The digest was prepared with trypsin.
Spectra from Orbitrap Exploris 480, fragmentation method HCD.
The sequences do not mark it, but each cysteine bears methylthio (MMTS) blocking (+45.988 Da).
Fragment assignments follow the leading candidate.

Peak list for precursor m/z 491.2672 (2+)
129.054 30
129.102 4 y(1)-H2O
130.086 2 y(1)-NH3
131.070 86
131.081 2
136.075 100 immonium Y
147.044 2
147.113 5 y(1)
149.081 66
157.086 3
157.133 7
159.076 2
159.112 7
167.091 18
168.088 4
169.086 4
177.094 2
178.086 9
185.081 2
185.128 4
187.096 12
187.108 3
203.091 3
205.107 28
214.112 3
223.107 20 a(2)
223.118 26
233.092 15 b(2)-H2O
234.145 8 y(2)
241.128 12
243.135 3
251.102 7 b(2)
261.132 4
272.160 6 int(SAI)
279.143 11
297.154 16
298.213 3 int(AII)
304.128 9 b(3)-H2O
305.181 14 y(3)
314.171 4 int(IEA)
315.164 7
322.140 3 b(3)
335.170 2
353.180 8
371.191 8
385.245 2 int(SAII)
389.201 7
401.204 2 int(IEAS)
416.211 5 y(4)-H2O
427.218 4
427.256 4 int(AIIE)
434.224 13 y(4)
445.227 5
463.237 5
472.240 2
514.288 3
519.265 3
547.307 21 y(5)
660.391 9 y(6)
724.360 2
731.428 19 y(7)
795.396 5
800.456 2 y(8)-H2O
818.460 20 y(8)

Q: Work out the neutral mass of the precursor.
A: M = (m/z − 1.00728) × 2 = 980.520 Da.

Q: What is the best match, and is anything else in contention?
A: YSAIIEASK
Confidence: 0.99
Alternative assignments: -

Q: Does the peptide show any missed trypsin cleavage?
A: None present.

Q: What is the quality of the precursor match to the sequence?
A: Against the calculated m/z of 491.2662, the error is +2.0 ppm.

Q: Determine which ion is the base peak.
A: m/z 136.075 is labelled immonium Y, which refers to the immonium ion of tyrosine.